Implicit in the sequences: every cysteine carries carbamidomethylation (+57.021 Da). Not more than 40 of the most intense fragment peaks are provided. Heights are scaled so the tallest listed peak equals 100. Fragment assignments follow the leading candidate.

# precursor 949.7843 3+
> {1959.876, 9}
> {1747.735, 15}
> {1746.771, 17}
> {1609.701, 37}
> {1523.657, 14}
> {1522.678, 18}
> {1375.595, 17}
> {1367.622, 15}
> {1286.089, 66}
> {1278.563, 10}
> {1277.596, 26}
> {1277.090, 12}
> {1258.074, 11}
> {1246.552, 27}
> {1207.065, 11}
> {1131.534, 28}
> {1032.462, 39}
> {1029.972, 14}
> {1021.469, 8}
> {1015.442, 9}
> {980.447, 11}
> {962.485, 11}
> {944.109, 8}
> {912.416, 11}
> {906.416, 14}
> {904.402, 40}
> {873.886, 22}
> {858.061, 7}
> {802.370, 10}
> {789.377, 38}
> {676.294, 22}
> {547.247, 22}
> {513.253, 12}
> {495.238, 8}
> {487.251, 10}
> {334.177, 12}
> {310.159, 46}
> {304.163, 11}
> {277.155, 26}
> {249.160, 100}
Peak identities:
m/z 304.163: y2 +ER
m/z 547.247: y4 +NE
m/z 676.294: y5 +E
m/z 789.377: y6 +L
m/z 904.402: y7 +D
m/z 1032.462: y8 +Q
m/z 1131.534: y9 +V
m/z 1246.552: y10 +D
m/z 1375.595: y11 +E
m/z 1522.678: y12 +F
m/z 1609.701: y13 +S
m/z 1746.771: y14 +H
m/z 873.886: y14++
m/z 1959.876: y16 +NV
m/z 980.447: y16++
m/z 1207.065: y18++ +K(bio)V
m/z 1286.089: y20++ +GT
m/z 1367.622: y21++ +Y
m/z 277.155: b2 +IY
m/z 334.177: b3 +G
m/z 1029.972: b16++
m/z 1015.442: y8-NH3
m/z 1277.090: y20-H2O++
m/z 1277.596: y20-NH3++
m/z 1021.469: b16-NH3++
m/z 249.160: a2
m/z 944.109: parent-NH3+++
m/z 495.238: int(GTK(bio)-H2O)
m/z 513.253: int(GTK(bio))
Ranked matches:
1) IYGTK(bio)VNVHSFEDVQDLENEER | 90%
Modifications: biotinylation on K5 | Calculated monoisotopic mass: 2846.3181 Da | Mass error: +4.5 ppm | Matched intensity: 81% | Bond coverage: 17 of 21 | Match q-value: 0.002 | Neutral mass: 2846.331 Da | Residues the ladder does not order: K5-V6, N7-V8, N19-E20, E21-R22

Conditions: Recorded for this sample: organism: Plasmodium falciparum; strain: NF54; extract: streptavidin pull-down of biotinylated proteins; method: nanoLC-MS/MS Orbitrap Exploris 480 DDA positive mode. Protease: trypsin. The method of fragmentation was HCD.